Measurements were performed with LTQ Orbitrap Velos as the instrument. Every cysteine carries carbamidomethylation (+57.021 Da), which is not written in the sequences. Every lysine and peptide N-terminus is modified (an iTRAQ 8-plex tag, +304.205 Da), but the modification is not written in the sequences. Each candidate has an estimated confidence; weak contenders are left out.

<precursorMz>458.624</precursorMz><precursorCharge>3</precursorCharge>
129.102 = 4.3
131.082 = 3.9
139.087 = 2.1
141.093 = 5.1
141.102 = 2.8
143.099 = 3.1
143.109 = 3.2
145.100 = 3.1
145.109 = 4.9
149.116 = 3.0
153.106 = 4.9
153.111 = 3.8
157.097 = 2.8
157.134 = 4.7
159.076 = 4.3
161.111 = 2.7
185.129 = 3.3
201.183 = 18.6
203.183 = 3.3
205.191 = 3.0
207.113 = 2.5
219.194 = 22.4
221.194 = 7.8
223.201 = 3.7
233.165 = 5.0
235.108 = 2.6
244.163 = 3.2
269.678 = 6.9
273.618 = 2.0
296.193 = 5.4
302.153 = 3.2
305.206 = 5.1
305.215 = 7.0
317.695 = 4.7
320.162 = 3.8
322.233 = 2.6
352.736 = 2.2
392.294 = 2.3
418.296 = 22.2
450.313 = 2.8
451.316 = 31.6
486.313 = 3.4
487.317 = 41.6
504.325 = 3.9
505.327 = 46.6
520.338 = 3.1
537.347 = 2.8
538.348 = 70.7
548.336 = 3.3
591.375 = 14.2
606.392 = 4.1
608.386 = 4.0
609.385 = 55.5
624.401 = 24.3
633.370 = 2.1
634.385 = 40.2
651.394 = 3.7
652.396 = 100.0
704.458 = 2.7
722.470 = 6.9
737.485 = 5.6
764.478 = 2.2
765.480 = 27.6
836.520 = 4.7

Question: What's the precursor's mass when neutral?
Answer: 1372.850 Da, calculated as (m/z − 1.00728) × 3.

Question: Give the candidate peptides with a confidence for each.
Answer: LSFLASK
Estimated probability: 0.99

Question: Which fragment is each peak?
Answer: 131.082 is int(AS-CO); 157.134 is int(LA-CO); 159.076 is int(AS); 185.129 is int(LA); 207.113 is int(SF-CO); 235.108 is int(SF); 269.678 is y2^2+; 296.193 is y3-H2O^2+; 305.215 is tag ion; 352.736 is y4-H2O^2+; 418.296 is b1; 451.316 is y1; 487.317 is b2-H2O; 505.327 is b2; 520.338 is y2-H2O; 538.348 is y2; 591.375 is y3-H2O; 609.385 is y3; 624.401 is a3; 634.385 is b3-H2O; 652.396 is b3; 704.458 is y4-H2O; 722.470 is y4; 737.485 is a4; 765.480 is b4; 836.520 is b5

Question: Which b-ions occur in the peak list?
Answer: b1, b2, b3, b4 and b5.

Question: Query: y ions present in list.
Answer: y1, y2, y3 and y4.

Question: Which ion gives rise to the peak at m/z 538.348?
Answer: The m/z 538.348 peak is y2, meaning the last 2 residues (SK), charge 1+.